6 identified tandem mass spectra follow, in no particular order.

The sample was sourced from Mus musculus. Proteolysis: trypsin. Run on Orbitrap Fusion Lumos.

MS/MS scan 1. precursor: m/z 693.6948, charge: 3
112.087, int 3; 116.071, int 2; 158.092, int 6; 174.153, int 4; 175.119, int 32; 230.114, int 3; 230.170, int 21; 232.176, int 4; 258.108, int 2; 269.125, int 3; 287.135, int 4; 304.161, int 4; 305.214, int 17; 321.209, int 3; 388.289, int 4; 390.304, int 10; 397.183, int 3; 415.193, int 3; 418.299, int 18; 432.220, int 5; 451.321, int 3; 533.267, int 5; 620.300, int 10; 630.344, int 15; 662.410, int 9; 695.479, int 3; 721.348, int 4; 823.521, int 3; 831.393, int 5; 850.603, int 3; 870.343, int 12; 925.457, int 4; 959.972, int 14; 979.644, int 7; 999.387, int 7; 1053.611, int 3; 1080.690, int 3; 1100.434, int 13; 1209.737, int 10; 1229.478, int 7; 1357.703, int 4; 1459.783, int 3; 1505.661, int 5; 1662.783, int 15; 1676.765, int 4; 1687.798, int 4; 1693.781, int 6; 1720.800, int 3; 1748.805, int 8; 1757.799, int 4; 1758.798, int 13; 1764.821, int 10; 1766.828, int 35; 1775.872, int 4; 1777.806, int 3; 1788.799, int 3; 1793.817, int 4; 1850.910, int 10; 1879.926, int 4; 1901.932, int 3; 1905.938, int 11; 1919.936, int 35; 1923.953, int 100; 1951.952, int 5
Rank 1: [+304.2071]-IK[+304.2071]ETEC[+45.9877]TSTQER (prob. 0.90)
Protein match: Neutrophilic granule protein (Ngp, O08692)
Fragment assignments:
112.087, int 3 R-NH3 immonium; 116.071, int 2 ?; 158.092, int 6 y1-NH3+; 174.153, int 4 ?; 175.119, int 32 y1+; 230.114, int 3 ?; 230.170, int 21 ?; 232.176, int 4 ?; 258.108, int 2 ?; 269.125, int 3 ?; 287.135, int 4 y2-NH3+; 304.161, int 4 y2+; 305.214, int 17 intact tag; 321.209, int 3 ?; 388.289, int 4 ?; 390.304, int 10 a1+; 397.183, int 3 ?; 415.193, int 3 y3-NH3+; 418.299, int 18 b1+; 432.220, int 5 y3+; 451.321, int 3 ?; 533.267, int 5 y4+; 620.300, int 10 y5+; 630.344, int 15 ?; 662.410, int 9 ?; 695.479, int 3 ?; 721.348, int 4 y6+; 823.521, int 3 ?; 831.393, int 5 y11++; 850.603, int 3 b2+; 870.343, int 12 y7+; 925.457, int 4 ?; 959.972, int 14 ?; 979.644, int 7 b3+; 999.387, int 7 y8+; 1053.611, int 3 ?; 1080.690, int 3 b4+; 1100.434, int 13 y9+; 1209.737, int 10 b5+; 1229.478, int 7 y10+; 1357.703, int 4 ?; 1459.783, int 3 b7+; 1505.661, int 5 ?; 1662.783, int 15 ?; 1676.765, int 4 ?; 1687.798, int 4 ?; 1693.781, int 6 ?; 1720.800, int 3 ?; 1748.805, int 8 ?; 1757.799, int 4 ?; 1758.798, int 13 ?; 1764.821, int 10 ?; 1766.828, int 35 ?; 1775.872, int 4 ?; 1777.806, int 3 ?; 1788.799, int 3 ?; 1793.817, int 4 ?; 1850.910, int 10 ?; 1879.926, int 4 ?; 1901.932, int 3 ?; 1905.938, int 11 ?; 1919.936, int 35 ?; 1923.953, int 100 ?; 1951.952, int 5 ?

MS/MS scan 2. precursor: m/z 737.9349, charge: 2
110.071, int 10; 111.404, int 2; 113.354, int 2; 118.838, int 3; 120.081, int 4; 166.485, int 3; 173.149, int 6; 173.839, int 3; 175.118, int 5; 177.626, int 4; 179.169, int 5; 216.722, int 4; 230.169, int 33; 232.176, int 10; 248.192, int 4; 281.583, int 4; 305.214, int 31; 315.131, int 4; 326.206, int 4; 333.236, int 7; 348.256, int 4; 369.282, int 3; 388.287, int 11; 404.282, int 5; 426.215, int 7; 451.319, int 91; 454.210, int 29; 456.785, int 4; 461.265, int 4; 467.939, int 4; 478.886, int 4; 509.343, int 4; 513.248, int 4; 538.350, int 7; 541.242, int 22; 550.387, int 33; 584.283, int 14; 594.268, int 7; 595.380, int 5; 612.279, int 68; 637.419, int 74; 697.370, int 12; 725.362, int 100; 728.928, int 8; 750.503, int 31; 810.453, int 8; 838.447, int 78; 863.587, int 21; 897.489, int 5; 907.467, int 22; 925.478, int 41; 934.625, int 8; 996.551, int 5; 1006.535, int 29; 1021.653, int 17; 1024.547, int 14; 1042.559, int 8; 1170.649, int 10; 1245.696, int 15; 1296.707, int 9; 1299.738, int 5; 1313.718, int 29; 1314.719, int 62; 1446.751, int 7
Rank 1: [+304.2071]-C[+45.9877]SALLSVK[+304.2071] (prob. 0.90)
Protein match: Titin (Ttn, A2ASS6)
Fragment assignments:
110.071, int 10 ?; 111.404, int 2 ?; 113.354, int 2 ?; 118.838, int 3 ?; 120.081, int 4 ?; 166.485, int 3 ?; 173.149, int 6 ?; 173.839, int 3 ?; 175.118, int 5 ?; 177.626, int 4 ?; 179.169, int 5 ?; 216.722, int 4 ?; 230.169, int 33 ?; 232.176, int 10 ?; 248.192, int 4 ?; 281.583, int 4 ?; 305.214, int 31 intact tag; 315.131, int 4 ?; 326.206, int 4 ?; 333.236, int 7 ?; 348.256, int 4 ?; 369.282, int 3 ?; 388.287, int 11 ?; 404.282, int 5 ?; 426.215, int 7 a1+; 451.319, int 91 y1+; 454.210, int 29 b1+; 456.785, int 4 ?; 461.265, int 4 ?; 467.939, int 4 ?; 478.886, int 4 ?; 509.343, int 4 ?; 513.248, int 4 a2+; 538.350, int 7 ?; 541.242, int 22 b2+; 550.387, int 33 y2+; 584.283, int 14 a3+; 594.268, int 7 b3-H2O+; 595.380, int 5 ?; 612.279, int 68 b3+; 637.419, int 74 y3+; 697.370, int 12 a4+; 725.362, int 100 b4+; 728.928, int 8 p-H2O++; 750.503, int 31 y4+; 810.453, int 8 a5+; 838.447, int 78 b5+; 863.587, int 21 y5+; 897.489, int 5 a6+; 907.467, int 22 b6-H2O+; 925.478, int 41 b6+; 934.625, int 8 y6+; 996.551, int 5 a7+; 1006.535, int 29 b7-H2O+; 1021.653, int 17 y7+; 1024.547, int 14 b7+; 1042.559, int 8 ?; 1170.649, int 10 ?; 1245.696, int 15 ?; 1296.707, int 9 ?; 1299.738, int 5 ?; 1313.718, int 29 ?; 1314.719, int 62 ?; 1446.751, int 7 ?

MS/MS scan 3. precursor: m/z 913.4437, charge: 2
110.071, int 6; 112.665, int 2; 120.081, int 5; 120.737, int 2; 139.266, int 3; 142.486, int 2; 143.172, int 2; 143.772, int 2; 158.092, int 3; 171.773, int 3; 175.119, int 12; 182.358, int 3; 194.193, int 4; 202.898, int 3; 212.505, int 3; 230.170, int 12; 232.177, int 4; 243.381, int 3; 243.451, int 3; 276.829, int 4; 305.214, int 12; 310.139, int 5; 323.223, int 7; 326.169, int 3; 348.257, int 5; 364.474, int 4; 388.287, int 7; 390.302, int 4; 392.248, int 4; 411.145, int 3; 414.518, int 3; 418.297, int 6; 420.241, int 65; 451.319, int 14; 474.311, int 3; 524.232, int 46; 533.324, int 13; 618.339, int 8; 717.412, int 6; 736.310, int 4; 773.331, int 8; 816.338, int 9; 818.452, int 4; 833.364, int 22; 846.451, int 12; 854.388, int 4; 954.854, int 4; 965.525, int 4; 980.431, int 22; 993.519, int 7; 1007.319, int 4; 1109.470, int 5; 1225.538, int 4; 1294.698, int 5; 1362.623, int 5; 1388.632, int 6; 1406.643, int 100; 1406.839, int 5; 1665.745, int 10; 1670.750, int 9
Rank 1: [+304.2071]-DPTVEFPPDLC[+45.9877]SR (prob. 0.90)
Protein match: Cytoplasmic dynein 1 heavy chain 1 (Dync1h1, Q9JHU4)
Fragment assignments:
110.071, int 6 ?; 112.665, int 2 ?; 120.081, int 5 F immonium; 120.737, int 2 ?; 139.266, int 3 ?; 142.486, int 2 ?; 143.172, int 2 ?; 143.772, int 2 ?; 158.092, int 3 y1-NH3+; 171.773, int 3 ?; 175.119, int 12 y1+; 182.358, int 3 ?; 194.193, int 4 ?; 202.898, int 3 ?; 212.505, int 3 ?; 230.170, int 12 ?; 232.177, int 4 ?; 243.381, int 3 ?; 243.451, int 3 ?; 276.829, int 4 ?; 305.214, int 12 intact tag; 310.139, int 5 int PPD; 323.223, int 7 ?; 326.169, int 3 int PDL; 348.257, int 5 ?; 364.474, int 4 ?; 388.287, int 7 ?; 390.302, int 4 ?; 392.248, int 4 a1+; 411.145, int 3 y3+; 414.518, int 3 ?; 418.297, int 6 ?; 420.241, int 65 b1+; 451.319, int 14 ?; 474.311, int 3 ?; 524.232, int 46 y4+; 533.324, int 13 ?; 618.339, int 8 b3+; 717.412, int 6 b4+; 736.310, int 4 y6+; 773.331, int 8 ?; 816.338, int 9 y7-NH3+; 818.452, int 4 a5+; 833.364, int 22 y7+; 846.451, int 12 b5+; 854.388, int 4 ?; 954.854, int 4 ?; 965.525, int 4 a6+; 980.431, int 22 y8+; 993.519, int 7 b6+; 1007.319, int 4 ?; 1109.470, int 5 y9+; 1225.538, int 4 ?; 1294.698, int 5 ?; 1362.623, int 5 ?; 1388.632, int 6 y12-H2O+; 1406.643, int 100 y12+; 1406.839, int 5 ?; 1665.745, int 10 ?; 1670.750, int 9 ?

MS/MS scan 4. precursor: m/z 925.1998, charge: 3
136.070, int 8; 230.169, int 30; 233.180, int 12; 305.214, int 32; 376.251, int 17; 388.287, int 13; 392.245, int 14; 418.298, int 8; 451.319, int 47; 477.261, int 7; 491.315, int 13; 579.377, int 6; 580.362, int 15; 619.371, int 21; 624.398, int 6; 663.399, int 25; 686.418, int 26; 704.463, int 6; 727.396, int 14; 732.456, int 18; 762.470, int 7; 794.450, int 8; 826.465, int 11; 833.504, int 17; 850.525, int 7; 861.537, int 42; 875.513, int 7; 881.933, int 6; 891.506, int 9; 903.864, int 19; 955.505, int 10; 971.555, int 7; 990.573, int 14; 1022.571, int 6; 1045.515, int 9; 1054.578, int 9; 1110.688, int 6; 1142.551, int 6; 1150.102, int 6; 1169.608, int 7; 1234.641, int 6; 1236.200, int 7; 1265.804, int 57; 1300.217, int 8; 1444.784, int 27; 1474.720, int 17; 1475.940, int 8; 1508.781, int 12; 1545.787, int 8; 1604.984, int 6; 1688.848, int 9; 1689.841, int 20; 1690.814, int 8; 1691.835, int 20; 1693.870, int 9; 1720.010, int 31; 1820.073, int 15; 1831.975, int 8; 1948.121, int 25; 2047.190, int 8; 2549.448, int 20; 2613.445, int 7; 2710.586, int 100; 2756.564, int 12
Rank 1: (tmtpro)-SVQITK(tmtpro)PLEDVEVM(ox)EK(tmtpro) (prob. 0.99)
Matched intensity: 49%
Protein match: non-specific serine/threonine protein kinase (Obscn, J9JIB2)
Residues the ladder does not order: P7-L8
Fragment assignments:
136.070, int 8 ?; 230.169, int 30 ?; 233.180, int 12 ?; 305.214, int 32 intact tag; 376.251, int 17 ?; 388.287, int 13 ?; 392.245, int 14 b1+; 418.298, int 8 ?; 451.319, int 47 y1+; 477.261, int 7 ?; 491.315, int 13 b2+; 579.377, int 6 ?; 580.362, int 15 y2+; 619.371, int 21 b3+; 624.398, int 6 b6-H2O++; 663.399, int 25 y3-CH4SO+; 686.418, int 26 ?; 704.463, int 6 a4+; 727.396, int 14 y3+; 732.456, int 18 b4+; 762.470, int 7 y4-CH4SO+; 794.450, int 8 ?; 826.465, int 11 y4+; 833.504, int 17 b5+; 850.525, int 7 ?; 861.537, int 42 ?; 875.513, int 7 ?; 881.933, int 6 ?; 891.506, int 9 y5-CH4SO+; 903.864, int 19 p-CH4SO+++; 955.505, int 10 y5+; 971.555, int 7 ?; 990.573, int 14 y6-CH4SO+; 1022.571, int 6 ?; 1045.515, int 9 ?; 1054.578, int 9 y6+; 1110.688, int 6 ?; 1142.551, int 6 ?; 1150.102, int 6 ?; 1169.608, int 7 y7+; 1234.641, int 6 y8-CH4SO+; 1236.200, int 7 ?; 1265.804, int 57 b6+; 1300.217, int 8 ?; 1444.784, int 27 y10-CH4SO+; 1474.720, int 17 ?; 1475.940, int 8 b8+; 1508.781, int 12 y10+; 1545.787, int 8 ?; 1604.984, int 6 b9+; 1688.848, int 9 ?; 1689.841, int 20 ?; 1690.814, int 8 ?; 1691.835, int 20 ?; 1693.870, int 9 ?; 1720.010, int 31 b10+; 1820.073, int 15 ?; 1831.975, int 8 ?; 1948.121, int 25 b12+; 2047.190, int 8 b13+; 2549.448, int 20 ?; 2613.445, int 7 ?; 2710.586, int 100 ?; 2756.564, int 12 ?

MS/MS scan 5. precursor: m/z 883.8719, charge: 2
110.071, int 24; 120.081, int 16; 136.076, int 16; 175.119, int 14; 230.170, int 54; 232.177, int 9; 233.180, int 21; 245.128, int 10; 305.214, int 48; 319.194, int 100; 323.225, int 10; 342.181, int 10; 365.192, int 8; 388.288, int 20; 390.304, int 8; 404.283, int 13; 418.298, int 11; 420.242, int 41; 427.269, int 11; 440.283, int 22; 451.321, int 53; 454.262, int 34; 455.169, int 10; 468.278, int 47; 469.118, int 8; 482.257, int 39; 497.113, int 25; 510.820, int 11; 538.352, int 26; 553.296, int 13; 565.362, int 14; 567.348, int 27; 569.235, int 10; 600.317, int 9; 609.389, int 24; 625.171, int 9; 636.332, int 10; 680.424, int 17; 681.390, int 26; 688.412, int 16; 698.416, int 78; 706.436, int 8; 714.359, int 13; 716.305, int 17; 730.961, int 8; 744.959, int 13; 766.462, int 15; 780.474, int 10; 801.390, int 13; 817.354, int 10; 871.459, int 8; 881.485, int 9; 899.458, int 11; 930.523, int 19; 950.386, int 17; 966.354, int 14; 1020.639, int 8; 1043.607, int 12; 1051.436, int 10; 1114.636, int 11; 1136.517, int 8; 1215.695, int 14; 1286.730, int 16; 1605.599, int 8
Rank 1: [+304.2071]-DC[+45.9877]FTC[+45.9877]SNC[+45.9877]K[+304.2071] (prob. 0.90)
Protein match: Four and a half LIM domains protein 1 (Fhl1, P97447)
Fragment assignments:
110.071, int 24 ?; 120.081, int 16 F immonium; 136.076, int 16 ?; 175.119, int 14 ?; 230.170, int 54 ?; 232.177, int 9 ?; 233.180, int 21 ?; 245.128, int 10 ?; 305.214, int 48 intact tag; 319.194, int 100 ?; 323.225, int 10 ?; 342.181, int 10 ?; 365.192, int 8 ?; 388.288, int 20 ?; 390.304, int 8 ?; 404.283, int 13 ?; 418.298, int 11 ?; 420.242, int 41 b1+; 427.269, int 11 ?; 440.283, int 22 ?; 451.321, int 53 y1+; 454.262, int 34 ?; 455.169, int 10 ?; 468.278, int 47 ?; 469.118, int 8 ?; 482.257, int 39 ?; 497.113, int 25 ?; 510.820, int 11 ?; 538.352, int 26 ?; 553.296, int 13 ?; 565.362, int 14 ?; 567.348, int 27 ?; 569.235, int 10 b2+; 600.317, int 9 y2+; 609.389, int 24 ?; 625.171, int 9 ?; 636.332, int 10 ?; 680.424, int 17 ?; 681.390, int 26 ?; 688.412, int 16 ?; 698.416, int 78 ?; 706.436, int 8 ?; 714.359, int 13 y3+; 716.305, int 17 b3+; 730.961, int 8 ?; 744.959, int 13 ?; 766.462, int 15 ?; 780.474, int 10 ?; 801.390, int 13 y4+; 817.354, int 10 b4+; 871.459, int 8 ?; 881.485, int 9 ?; 899.458, int 11 ?; 930.523, int 19 ?; 950.386, int 17 y5+; 966.354, int 14 b5+; 1020.639, int 8 ?; 1043.607, int 12 ?; 1051.436, int 10 y6+; 1114.636, int 11 ?; 1136.517, int 8 ?; 1215.695, int 14 ?; 1286.730, int 16 ?; 1605.599, int 8 ?

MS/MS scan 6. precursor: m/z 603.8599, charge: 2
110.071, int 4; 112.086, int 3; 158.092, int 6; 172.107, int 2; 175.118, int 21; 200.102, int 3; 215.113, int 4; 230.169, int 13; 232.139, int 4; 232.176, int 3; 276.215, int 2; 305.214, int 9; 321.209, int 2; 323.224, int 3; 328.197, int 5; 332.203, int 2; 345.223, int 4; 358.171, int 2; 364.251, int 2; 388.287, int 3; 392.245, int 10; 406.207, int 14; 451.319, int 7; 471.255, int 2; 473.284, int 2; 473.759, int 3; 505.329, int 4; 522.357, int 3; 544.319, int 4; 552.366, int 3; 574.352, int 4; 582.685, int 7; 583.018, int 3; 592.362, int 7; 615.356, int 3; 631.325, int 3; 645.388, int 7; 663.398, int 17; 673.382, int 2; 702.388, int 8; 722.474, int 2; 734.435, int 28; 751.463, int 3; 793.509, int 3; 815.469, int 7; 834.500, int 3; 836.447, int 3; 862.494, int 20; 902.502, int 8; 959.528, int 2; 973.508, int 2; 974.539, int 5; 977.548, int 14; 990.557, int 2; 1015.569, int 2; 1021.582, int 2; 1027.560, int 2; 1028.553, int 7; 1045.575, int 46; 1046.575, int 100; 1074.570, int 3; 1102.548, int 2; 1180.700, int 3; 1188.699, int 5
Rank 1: (tmtpro)-SLSAAQLGR (prob. 0.99)
Matched intensity: 38%
Protein match: Metal cation symporter ZIP8 (Slc39a8, Q91W10)
Residues the ladder does not order: none
Fragment assignments:
110.071, int 4 ?; 112.086, int 3 R-NH3 immonium; 158.092, int 6 y1-NH3+; 172.107, int 2 ?; 175.118, int 21 y1+; 200.102, int 3 ?; 215.113, int 4 y2-NH3+; 230.169, int 13 ?; 232.139, int 4 y2+; 232.176, int 3 ?; 276.215, int 2 ?; 305.214, int 9 intact tag; 321.209, int 2 ?; 323.224, int 3 ?; 328.197, int 5 y3-NH3+; 332.203, int 2 ?; 345.223, int 4 y3+; 358.171, int 2 int SAAQ; 364.251, int 2 a1+; 388.287, int 3 ?; 392.245, int 10 b1+; 406.207, int 14 ?; 451.319, int 7 ?; 471.255, int 2 ?; 473.284, int 2 y4+; 473.759, int 3 ?; 505.329, int 4 b2+; 522.357, int 3 ?; 544.319, int 4 y5+; 552.366, int 3 ?; 574.352, int 4 b3-H2O+; 582.685, int 7 ?; 583.018, int 3 ?; 592.362, int 7 b3+; 615.356, int 3 y6+; 631.325, int 3 ?; 645.388, int 7 b4-H2O+; 663.398, int 17 b4+; 673.382, int 2 ?; 702.388, int 8 y7+; 722.474, int 2 ?; 734.435, int 28 b5+; 751.463, int 3 ?; 793.509, int 3 ?; 815.469, int 7 y8+; 834.500, int 3 a6+; 836.447, int 3 ?; 862.494, int 20 b6+; 902.502, int 8 ?; 959.528, int 2 ?; 973.508, int 2 ?; 974.539, int 5 ?; 977.548, int 14 ?; 990.557, int 2 ?; 1015.569, int 2 b8-NH3+; 1021.582, int 2 ?; 1027.560, int 2 ?; 1028.553, int 7 ?; 1045.575, int 46 ?; 1046.575, int 100 ?; 1074.570, int 3 ?; 1102.548, int 2 ?; 1180.700, int 3 ?; 1188.699, int 5 ?